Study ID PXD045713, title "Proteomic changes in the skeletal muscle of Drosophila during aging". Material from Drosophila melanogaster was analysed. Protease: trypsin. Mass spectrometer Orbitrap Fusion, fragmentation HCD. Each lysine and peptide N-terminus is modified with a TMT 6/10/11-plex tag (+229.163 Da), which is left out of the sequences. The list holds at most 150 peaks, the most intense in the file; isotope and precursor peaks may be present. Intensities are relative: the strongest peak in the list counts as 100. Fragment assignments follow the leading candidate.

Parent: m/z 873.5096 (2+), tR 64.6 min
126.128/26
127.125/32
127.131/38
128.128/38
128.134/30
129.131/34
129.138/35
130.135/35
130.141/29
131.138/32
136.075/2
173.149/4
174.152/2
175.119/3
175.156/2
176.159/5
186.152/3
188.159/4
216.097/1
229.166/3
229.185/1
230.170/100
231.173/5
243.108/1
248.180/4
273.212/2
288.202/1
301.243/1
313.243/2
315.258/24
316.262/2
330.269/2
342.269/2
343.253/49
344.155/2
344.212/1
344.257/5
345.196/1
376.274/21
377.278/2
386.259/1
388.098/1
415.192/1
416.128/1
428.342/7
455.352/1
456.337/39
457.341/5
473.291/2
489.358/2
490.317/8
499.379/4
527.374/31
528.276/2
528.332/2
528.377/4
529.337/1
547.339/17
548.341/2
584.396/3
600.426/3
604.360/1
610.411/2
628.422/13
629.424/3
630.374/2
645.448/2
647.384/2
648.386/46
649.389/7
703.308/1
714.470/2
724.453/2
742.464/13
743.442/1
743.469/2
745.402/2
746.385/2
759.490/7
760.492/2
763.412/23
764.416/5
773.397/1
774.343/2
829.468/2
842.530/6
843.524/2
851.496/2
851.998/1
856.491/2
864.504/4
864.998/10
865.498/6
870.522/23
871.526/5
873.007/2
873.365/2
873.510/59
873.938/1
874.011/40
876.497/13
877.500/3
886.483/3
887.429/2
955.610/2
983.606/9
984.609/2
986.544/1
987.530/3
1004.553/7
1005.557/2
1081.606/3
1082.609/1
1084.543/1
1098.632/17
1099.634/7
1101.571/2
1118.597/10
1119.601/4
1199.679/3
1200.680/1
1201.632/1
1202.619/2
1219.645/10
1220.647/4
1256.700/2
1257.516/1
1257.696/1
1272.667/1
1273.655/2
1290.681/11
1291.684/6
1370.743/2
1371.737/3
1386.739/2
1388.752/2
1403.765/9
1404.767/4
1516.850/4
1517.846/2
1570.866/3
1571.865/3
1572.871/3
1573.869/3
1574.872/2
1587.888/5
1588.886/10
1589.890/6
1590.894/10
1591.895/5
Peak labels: reporter ion 126.128; reporter ion 127.125; reporter ion 127.131; reporter ion 128.128; reporter ion 128.134; reporter ion 129.131; reporter ion 129.138; reporter ion 130.135; reporter ion 130.141; reporter ion 131.138; int(TN) 216.097; intact tag 230.170; intact tag M+1 231.173; int(NQ) 243.108; a1+ 315.258; a1+ M+1 316.262; b1+ 343.253; int(TNQ) 344.155; b1+ M+1 344.257; y1+ 376.274; y1+ M+1 377.278; int(ATNQ) 415.192; a2+ 428.342; b2+ 456.337; b2+ M+1 457.341; y2-NH3+ 473.291; y2+ 490.317; a3+ 499.379; b3+ 527.374; b3+ M+1 528.377; y3+ 547.339; y3+ M+1 548.341; a4+ 600.426; b4-H2O+ 610.411; b4+ 628.422; b4+ M+1 629.424; y4-H2O+ 630.374; y4+ 648.386; y4+ M+1 649.389; a5+ 714.470; b5-H2O+ 724.453; b5+ 742.464; b5+ M+1 743.469; y5-H2O+ 745.402; y5-NH3+ 746.385; y5+ 763.412; y5+ M+1 764.416; a6+ 842.530; parent-H2O++ 864.504; parent-NH3++ 864.998; parent-NH3++ M+1 865.498; b6+ 870.522; b6+ M+1 871.526; parent++ 873.510; parent++ M+1 874.011; y6+ 876.497; y6+ M+1 877.500; a7+ 955.610; b7+ 983.606; b7+ M+1 984.609; y7-H2O+ 986.544; y7-NH3+ 987.530; y7+ 1004.553; y7+ M+1 1005.557; b8-NH3+ 1081.606; b8-NH3+ M+1 1082.609; b8+ 1098.632; b8+ M+1 1099.634; y8-NH3+ 1101.571; y8+ 1118.597; y8+ M+1 1119.601; b9+ 1199.679; b9+ M+1 1200.680; y9-H2O+ 1201.632; y9-NH3+ 1202.619; y9+ 1219.645; y9+ M+1 1220.647; b10+ 1256.700; b10+ M+1 1257.696; y10-H2O+ 1272.667; y10-NH3+ 1273.655; y10+ 1290.681; y10+ M+1 1291.684; b11+ 1370.743; b11+ M+1 1371.737; y11-NH3+ 1386.739; y11+ 1403.765; y11+ M+1 1404.767
Proposed peptide: LLATNQIDTGNK 99%
PTMs: only the fixed ones
Chemical formula: C70[13C]8H134N18[15N]2O24
Monoisotopic mass: 1745.0089 Da
Precursor mass error: -2.4 ppm
Backbone bonds with an ion: 11 of 11
Measured neutral mass: 1745.005 Da